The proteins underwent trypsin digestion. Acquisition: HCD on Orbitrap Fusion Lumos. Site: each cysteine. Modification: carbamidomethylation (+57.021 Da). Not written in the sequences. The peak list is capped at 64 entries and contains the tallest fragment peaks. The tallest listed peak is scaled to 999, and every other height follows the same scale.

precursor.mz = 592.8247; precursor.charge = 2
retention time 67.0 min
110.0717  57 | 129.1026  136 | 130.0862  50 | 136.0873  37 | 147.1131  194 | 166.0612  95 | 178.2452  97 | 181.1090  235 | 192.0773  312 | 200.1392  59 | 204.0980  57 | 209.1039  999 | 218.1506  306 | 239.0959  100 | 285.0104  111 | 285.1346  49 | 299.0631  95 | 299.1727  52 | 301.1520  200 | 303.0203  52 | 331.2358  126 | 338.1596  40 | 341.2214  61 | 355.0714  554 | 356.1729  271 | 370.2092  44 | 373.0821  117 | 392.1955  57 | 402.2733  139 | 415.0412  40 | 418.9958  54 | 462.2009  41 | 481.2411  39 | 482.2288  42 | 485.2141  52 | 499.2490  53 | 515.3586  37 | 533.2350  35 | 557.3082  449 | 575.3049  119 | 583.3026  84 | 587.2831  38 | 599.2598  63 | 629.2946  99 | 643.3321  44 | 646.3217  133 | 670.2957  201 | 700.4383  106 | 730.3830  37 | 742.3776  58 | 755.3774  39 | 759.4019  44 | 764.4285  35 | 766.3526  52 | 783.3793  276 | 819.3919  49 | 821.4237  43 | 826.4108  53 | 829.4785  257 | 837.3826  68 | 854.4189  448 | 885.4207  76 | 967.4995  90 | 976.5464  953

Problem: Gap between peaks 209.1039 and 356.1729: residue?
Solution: gap=147.0690; residue=phenylalanine (F); residue mass=147.0684

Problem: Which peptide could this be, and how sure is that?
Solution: AHFENALAIAK (prob. 99%)

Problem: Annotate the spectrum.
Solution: H immonium = 110.0717; y1-H2O = 129.1026; y1-NH3 = 130.0862; y1 = 147.1131; a2 = 181.1090; y2-H2O = 200.1392; b2 = 209.1039; y2 = 218.1506; int. HF = 285.1346; int. NAL = 299.1727; y3 = 331.2358; b3-H2O = 338.1596; b3 = 356.1729; int. NALA = 370.2092; b7++ = 392.1955; y4 = 402.2733; int. FENA = 462.2009; b4 = 485.2141; y5 = 515.3586; y10++ = 557.3082; b5 = 599.2598; b6 = 670.2957; y7 = 700.4383; b7-NH3 = 766.3526; b7 = 783.3793; y8 = 829.4785; b8-NH3 = 837.3826; b8 = 854.4189; b9 = 967.4995; y9 = 976.5464

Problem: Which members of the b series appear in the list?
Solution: b2, b3, b4, b5, b6, b7, b8 and b9.

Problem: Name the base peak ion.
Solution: The signal at m/z 209.1039 is annotated b2: the first 2 residues (AH), charge 1+.

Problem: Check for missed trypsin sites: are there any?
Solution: No, none.